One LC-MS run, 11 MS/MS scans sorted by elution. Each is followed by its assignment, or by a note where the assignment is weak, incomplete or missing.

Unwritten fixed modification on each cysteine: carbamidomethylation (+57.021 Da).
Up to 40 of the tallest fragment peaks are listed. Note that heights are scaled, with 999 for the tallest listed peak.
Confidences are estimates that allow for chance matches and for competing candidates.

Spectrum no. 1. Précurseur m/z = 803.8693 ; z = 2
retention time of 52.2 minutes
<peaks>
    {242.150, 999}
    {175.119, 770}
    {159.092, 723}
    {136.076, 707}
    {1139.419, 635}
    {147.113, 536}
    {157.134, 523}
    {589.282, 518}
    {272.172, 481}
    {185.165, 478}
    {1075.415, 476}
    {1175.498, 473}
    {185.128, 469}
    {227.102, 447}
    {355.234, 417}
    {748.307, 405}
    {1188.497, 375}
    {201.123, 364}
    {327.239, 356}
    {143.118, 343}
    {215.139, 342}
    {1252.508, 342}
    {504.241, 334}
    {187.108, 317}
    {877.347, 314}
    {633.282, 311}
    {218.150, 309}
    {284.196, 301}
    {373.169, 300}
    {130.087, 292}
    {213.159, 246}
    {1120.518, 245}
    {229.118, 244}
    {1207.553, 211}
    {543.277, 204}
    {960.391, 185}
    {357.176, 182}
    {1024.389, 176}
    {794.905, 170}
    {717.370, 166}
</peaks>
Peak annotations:
y1	147.11
y2	218.15
y6	504.24
y7	633.28
y8	748.31
y9	877.35
y10	1024.39
y11	1139.42
y12	1252.51
b2	185.13
b3	242.15
b4	355.23
y1-NH3	130.09
y2-NH3	201.12
y4-NH3	373.17
y10-CH4SO	960.39
y11-CH4SO	1075.42
y12-CH4SO	1188.50
a2	157.13
a4	327.24
int LN[Deamidated]	229.12
int LGL	284.20
Possible sequences:
1) ALGLLN[Deamidated]M[Oxidation]EDEGGGDAK, probability 99%

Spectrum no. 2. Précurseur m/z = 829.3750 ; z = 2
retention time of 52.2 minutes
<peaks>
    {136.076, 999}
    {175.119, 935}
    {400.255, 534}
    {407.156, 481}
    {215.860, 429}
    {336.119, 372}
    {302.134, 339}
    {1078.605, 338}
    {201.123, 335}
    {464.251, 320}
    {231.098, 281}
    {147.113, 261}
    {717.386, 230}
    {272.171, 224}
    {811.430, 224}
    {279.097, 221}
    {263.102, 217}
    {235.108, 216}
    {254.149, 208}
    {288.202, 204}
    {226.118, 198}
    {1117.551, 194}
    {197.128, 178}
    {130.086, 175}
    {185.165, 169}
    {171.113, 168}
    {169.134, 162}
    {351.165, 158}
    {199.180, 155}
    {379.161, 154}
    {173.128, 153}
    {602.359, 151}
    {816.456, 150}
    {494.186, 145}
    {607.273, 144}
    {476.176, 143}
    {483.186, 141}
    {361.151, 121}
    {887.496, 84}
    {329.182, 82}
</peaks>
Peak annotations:
y1	175.12
y6	602.36
y7	717.39
y8	816.46
y9	887.50
y11	1117.55
b2	279.10
immonium Y	136.08
Possible sequences:
1) YDDFN[Deamidated]DAVDGAIVSR, probability 85%

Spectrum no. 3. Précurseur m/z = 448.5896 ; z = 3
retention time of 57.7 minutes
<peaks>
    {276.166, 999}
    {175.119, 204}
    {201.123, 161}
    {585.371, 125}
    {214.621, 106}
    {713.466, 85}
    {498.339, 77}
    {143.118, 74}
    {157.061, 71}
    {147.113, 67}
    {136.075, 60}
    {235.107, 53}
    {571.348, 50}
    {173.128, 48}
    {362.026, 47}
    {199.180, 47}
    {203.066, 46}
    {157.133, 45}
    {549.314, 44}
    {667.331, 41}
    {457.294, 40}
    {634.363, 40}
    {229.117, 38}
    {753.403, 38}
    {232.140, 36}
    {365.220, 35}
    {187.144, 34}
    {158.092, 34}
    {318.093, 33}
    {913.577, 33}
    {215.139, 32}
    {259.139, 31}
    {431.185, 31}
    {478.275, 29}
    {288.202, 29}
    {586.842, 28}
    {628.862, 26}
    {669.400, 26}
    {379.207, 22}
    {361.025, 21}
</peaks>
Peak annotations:
y1	175.12
y2	288.20
y4	498.34
y5	585.37
y6	713.47
y8	913.58
y8^2	457.29
y10^2	571.35
y11^2	628.86
b2	203.07
b3	318.09
y1-NH3	158.09
Possible sequences:
1) SN[Deamidated]DLSLKSPLLR, probability 99%

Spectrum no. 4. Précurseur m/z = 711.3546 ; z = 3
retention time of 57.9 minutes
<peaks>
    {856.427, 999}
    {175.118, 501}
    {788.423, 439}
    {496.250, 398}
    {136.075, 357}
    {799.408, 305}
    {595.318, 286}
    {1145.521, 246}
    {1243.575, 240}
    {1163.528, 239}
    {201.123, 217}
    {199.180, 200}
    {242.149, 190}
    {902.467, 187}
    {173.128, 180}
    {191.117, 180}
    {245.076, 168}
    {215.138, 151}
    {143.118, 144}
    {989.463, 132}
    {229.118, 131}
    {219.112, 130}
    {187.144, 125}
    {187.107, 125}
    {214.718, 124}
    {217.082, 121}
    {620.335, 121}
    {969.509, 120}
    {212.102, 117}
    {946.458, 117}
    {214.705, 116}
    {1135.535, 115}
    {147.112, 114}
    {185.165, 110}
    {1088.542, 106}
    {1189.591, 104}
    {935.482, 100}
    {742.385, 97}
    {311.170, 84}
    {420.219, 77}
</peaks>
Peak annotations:
y1	175.12
y4	496.25
y5	595.32
y6	742.39
y7	799.41
y8	856.43
y9	969.51
b8	989.46
b10	1163.53
b10-H2O	1145.52
a10	1135.54
int SL-CO	173.13
int SL	201.12
int SE	217.08
immonium Y	136.08
Possible sequences:
1) VQYRPSED[Methyl]SSLGGFVGYTR, probability 20%
2) VQYR[Methyl]PSEDSSLGGFVGYTR, probability 5%
The peaks do not settle the modification site.

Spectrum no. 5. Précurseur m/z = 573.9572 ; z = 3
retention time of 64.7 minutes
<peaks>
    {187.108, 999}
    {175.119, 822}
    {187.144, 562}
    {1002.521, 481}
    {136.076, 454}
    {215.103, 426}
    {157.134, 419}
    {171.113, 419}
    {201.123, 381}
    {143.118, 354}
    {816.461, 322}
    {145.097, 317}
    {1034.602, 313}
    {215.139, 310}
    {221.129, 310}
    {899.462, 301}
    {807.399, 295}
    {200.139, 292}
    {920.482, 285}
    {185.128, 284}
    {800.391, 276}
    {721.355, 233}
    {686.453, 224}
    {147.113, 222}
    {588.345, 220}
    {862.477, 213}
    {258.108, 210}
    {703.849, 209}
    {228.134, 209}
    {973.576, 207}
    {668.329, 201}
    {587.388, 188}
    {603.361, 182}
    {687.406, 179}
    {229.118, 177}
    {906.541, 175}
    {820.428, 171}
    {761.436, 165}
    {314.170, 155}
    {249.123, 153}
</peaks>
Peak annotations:
y1	175.12
y5	588.35
y7	816.46
y9	1002.52
y12^2	668.33
y13^2	703.85
b2	215.10
b3	314.17
a2	187.11
int AAD	258.11
Possible sequences:
1) DVVAADFGQ[Deamidated]EVADKVR, probability 95%

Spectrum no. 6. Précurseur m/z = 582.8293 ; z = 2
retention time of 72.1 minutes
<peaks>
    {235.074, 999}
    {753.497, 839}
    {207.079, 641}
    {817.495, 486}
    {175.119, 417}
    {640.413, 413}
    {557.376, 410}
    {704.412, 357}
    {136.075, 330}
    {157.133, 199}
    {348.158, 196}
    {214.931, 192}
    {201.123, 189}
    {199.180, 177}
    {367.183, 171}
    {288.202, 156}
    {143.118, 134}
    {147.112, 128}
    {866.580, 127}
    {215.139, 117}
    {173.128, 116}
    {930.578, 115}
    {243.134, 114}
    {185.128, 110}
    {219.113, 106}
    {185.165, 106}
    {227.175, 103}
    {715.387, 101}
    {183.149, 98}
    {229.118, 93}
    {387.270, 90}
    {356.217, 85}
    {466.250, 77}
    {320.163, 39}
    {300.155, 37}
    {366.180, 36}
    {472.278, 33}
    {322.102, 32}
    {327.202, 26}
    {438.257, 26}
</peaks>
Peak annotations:
y1	175.12
y2	288.20
y3	387.27
y5	557.38
y6	704.41
y7	817.50
y8	930.58
b2	235.07
b3	348.16
y6-CH4SO	640.41
y7-CH4SO	753.50
y8-CH4SO	866.58
a2	207.08
a3	320.16
int AI-CO	157.13
int AI	185.13
int IL-CO	199.18
int IL	227.18
Possible sequences:
1) M[Dioxidation]AILM[Oxidation]GLVIR, probability 85%

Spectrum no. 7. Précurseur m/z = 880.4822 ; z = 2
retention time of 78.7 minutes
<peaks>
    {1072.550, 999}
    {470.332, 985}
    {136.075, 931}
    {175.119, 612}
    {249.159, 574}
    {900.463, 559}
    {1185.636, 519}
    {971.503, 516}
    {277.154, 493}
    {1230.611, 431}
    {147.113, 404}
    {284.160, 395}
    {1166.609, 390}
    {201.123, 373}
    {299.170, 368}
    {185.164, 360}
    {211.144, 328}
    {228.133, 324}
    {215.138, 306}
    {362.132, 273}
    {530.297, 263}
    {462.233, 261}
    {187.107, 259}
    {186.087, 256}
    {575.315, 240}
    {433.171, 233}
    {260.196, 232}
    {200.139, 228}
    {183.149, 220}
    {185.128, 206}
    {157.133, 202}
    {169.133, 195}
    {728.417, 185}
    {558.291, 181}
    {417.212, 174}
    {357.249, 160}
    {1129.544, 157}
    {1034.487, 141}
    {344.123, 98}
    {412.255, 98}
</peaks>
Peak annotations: no assignments
Possible sequences: unassigned

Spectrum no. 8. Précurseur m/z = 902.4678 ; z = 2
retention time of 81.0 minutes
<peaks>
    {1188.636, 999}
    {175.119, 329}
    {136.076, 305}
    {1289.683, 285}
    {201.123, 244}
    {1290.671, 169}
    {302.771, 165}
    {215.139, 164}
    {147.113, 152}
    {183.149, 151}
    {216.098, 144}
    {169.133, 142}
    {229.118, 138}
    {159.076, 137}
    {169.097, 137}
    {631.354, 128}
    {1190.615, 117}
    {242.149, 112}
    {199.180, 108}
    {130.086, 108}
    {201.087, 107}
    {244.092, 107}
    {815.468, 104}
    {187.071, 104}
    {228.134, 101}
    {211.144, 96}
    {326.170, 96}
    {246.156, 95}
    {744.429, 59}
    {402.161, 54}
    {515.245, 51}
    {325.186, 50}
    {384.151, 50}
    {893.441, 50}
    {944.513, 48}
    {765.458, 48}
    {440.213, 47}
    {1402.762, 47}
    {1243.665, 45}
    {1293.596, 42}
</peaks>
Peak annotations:
y1	175.12
y2	246.16
y6	631.35
y7	744.43
y8	815.47
y9	944.51
y11	1188.64
y12	1289.68
y13	1402.76
b2	187.07
b4	402.16
b5	515.25
b4-H2O	384.15
a2	159.08
int EA	201.09
int SI	201.12
int LT	215.14
int SQ	216.10
int QL	242.15
Possible sequences:
1) N[Deamidated]ASQLTPFEALGSIQAR, probability 95%

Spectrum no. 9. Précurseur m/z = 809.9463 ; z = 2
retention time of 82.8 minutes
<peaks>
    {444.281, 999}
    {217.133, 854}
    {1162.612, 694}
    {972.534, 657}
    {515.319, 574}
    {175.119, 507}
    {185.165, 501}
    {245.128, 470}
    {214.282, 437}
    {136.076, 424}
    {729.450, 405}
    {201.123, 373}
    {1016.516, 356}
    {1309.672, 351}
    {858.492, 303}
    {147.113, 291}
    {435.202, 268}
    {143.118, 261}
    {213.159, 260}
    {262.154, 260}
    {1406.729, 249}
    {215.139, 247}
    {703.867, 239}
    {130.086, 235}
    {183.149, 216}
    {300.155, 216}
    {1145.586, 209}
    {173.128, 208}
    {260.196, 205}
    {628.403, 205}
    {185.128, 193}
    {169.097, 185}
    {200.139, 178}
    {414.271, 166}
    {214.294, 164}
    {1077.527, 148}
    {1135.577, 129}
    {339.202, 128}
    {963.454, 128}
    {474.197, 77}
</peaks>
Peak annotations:
y1	147.11
y2	260.20
y4	444.28
y5	515.32
y6	628.40
y7	729.45
y8	858.49
y9	972.53
y10	1162.61
y11	1309.67
y12	1406.73
y12^2	703.87
b2	213.16
y1-NH3	130.09
y10-NH3	1145.59
a2	185.17
int AP	169.10
int SI-CO	173.13
int IA	185.13
int SI	201.12
int TI	215.14
int PF-CO	217.13
int PF	245.13
int PFW[Trp->Kynurenin]	435.20
Possible sequences:
1) VLPFW[Trp->Kynurenin]NETIAPSIK, probability 90%

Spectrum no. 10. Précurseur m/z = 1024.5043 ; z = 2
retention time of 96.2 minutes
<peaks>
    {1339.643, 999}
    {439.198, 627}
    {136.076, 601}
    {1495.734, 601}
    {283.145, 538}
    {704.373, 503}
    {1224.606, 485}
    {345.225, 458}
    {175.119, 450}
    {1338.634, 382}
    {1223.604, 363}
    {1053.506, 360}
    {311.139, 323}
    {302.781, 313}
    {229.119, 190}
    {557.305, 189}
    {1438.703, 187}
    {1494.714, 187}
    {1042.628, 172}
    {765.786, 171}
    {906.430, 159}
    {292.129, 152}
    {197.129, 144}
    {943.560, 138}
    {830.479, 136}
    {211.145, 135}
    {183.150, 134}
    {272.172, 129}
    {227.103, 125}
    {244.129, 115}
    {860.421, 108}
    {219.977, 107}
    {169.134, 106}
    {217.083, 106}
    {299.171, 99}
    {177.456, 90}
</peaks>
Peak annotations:
y1	175.12
y3	345.23
y5	557.31
y6	704.37
y8	906.43
y9	1053.51
y11	1223.60
y12	1338.63
y14	1494.71
b2	311.14
b3	439.20
a2	283.15
int YQ	292.13
int QLG	299.17
immonium Y	136.08
y11 13C	1224.61
y12 13C	1339.64
Possible sequences:
1) FYQLGVDGLFSDFPDVAR picked at isotope +2, probability 99%

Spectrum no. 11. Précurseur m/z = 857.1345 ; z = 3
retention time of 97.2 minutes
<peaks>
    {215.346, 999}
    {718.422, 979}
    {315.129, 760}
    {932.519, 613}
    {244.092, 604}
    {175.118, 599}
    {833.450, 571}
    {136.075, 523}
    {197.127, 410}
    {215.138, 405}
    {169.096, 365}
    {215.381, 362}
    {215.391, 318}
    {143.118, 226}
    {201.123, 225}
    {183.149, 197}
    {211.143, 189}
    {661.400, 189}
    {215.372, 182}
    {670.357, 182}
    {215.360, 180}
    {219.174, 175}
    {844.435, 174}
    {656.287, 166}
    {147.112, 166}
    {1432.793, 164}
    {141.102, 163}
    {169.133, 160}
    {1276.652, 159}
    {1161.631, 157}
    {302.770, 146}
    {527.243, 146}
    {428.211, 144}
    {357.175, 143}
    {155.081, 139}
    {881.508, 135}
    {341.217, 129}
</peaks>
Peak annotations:
y1	175.12
y5	661.40
y6	718.42
y7	833.45
y8	932.52
b2	244.09
b3	315.13
b4	428.21
b9	881.51
int PA-CO	141.10
int GP	155.08
int PA	169.10
int VP-CO	169.13
int PL-CO	183.15
int VP	197.13
int PL	211.14
int AGLV	341.22
int PASGVN[Deamidated]	527.24
immonium Y	136.08
Possible sequences:
1) NEAIIAGLVPASGVN[Deamidated]EVVDGPLLYR picked at isotope +2, probability 60%
2) NEAIIAGLVPASGVNEVVDGPLLYR picked at isotope +3, probability 30%
The 1 Da shift has two readings: isotope or deamidation.

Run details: Proteins were proteolysed with trypsin. Data acquired on Q Exactive.